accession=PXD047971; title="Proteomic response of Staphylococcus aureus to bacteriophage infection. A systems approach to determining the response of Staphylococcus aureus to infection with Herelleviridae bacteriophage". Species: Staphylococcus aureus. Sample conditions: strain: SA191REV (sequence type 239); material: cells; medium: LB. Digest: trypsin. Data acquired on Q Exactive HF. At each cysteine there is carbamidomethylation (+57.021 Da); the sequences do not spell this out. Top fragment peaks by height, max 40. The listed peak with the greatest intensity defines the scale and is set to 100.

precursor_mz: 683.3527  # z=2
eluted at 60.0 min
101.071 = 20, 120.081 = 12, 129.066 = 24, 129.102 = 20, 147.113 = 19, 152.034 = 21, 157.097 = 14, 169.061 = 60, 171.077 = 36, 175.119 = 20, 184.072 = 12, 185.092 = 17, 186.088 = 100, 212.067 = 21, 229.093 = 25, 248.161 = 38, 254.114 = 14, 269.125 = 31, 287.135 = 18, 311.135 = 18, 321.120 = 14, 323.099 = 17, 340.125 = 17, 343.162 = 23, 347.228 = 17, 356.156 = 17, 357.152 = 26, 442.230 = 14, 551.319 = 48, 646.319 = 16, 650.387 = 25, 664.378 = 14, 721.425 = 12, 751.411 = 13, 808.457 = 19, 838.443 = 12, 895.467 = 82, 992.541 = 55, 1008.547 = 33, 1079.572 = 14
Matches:
  GQTSPSSAVGFVTK	confident, 99%
Formula: C59H96N16O21
Monoisotopic mass: 1364.6936 Da
Error: -2.0 ppm
Matched intensity: 58%
Cleavages seen: 10 of 13
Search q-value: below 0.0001
Stretches of unproven order: G1-Q2, P5-S6, G10-F11
Annotation: 147.11: y1, 248.16: y2, 347.23: y3, 551.32: y5, 650.39: y6, 721.43: y7, 808.46: y8, 992.54: y10, 1079.57: y11, 186.09: b2, 287.14: b3, 129.10: y1-H2O, 169.06: b2-NH3, 269.13: b3-H2O, 356.16: b4-H2O, 157.10: internal-VG, 185.09: internal-SP, 343.16: internal-PSSA, 442.23: internal-PSSAV, 101.07: imm. Q, 120.08: imm. F